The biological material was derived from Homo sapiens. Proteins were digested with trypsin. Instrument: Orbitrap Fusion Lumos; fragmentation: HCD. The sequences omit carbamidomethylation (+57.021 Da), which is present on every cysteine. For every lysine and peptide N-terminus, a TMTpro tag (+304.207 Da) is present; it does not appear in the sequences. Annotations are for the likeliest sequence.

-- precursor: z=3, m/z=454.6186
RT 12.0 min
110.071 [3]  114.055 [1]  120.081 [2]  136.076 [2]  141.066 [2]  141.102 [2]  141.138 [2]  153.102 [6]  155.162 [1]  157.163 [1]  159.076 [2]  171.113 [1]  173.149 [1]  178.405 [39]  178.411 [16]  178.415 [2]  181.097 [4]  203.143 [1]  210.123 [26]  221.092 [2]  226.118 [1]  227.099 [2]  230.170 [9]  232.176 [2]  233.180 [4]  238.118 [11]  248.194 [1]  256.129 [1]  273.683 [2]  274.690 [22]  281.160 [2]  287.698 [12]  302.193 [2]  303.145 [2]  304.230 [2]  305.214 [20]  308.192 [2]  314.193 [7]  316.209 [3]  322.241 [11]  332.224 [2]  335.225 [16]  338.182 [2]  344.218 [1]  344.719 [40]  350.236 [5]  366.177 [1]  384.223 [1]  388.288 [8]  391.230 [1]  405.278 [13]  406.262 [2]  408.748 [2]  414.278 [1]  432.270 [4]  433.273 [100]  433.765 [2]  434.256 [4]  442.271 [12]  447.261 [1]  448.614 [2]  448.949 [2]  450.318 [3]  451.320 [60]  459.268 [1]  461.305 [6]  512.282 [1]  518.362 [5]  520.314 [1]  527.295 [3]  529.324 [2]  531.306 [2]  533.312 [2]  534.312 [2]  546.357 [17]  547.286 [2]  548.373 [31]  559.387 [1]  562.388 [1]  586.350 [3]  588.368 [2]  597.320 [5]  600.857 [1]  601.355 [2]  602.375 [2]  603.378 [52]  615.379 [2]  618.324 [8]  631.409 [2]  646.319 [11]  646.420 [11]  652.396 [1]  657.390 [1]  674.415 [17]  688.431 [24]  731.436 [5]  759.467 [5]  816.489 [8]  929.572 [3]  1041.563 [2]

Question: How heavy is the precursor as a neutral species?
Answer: Multiplying (m/z − 1.00728) by 3 gives a neutral mass of 1360.834 Da.

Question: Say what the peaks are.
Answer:
b1+ 433.273
y1+ 451.320
b3+ 603.378
y4++ 344.719
y2+ 548.373
y4+ 688.431
y2++ 274.690
intact tag 305.214
b4+ 674.415
b2+ 546.357
a1+ 405.278
internal GT[Dehydrated]P 238.118
a4+ 646.420
y6+ 816.489
internal T[Dehydrated]P-CO 153.102
b5+ 731.436
y5+ 759.467
a2+ 518.362
internal T[Dehydrated]P 181.097
y7+ 929.572
y3++ 316.209
b3-NH3+ 586.350
y3+ 631.409
y6++ 408.748
precursor-H2O+++ isotope 448.949
internal GT[Dehydrated] 141.066
precursor-H2O+++ 448.614
b4-NH3+ 657.390
internal LG 171.113

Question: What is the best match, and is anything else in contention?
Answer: QLGAGT[Dehydrated]PK 0.90

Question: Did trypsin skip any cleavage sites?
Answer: No, none.

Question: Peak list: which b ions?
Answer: b1, b2, b3, b4 and b5.